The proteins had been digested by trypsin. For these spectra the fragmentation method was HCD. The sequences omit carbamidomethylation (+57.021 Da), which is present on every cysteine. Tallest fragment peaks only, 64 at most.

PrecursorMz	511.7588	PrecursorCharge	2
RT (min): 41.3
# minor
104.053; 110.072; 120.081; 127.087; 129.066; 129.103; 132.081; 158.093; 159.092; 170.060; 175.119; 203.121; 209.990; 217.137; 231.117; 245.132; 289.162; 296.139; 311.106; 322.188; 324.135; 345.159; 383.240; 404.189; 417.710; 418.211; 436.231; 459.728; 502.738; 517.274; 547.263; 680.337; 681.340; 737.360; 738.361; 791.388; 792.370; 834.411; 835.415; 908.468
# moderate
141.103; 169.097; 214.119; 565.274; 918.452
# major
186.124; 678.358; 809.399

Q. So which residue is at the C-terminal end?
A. R = arginine.

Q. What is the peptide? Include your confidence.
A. NVMLENFR, 99%

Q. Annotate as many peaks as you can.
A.
M immonium 104.053
F immonium 120.081
y1-NH3 158.093
y1 175.119
a2 186.124
internal VM-CO 203.121
b2 214.119
internal ML-CO 217.137
internal VM 231.117
internal ML 245.132
y2 322.188
b3 345.159
y3 436.231
y4-H2O 547.263
y4 565.274
y5 678.358
y6-H2O 791.388
y6-NH3 792.370
y6 809.399
y7 908.468

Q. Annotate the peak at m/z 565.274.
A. You are looking at y4 at m/z 565.274, which corresponds to the last 4 residues (ENFR), charge 1+.

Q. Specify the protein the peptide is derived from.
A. Zinc finger protein 215 (ZNF215, Q9UL58), residues 191 to 198.

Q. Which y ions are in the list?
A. y1, y2, y3, y4, y5, y6 and y7.

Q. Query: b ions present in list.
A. b2 and b3.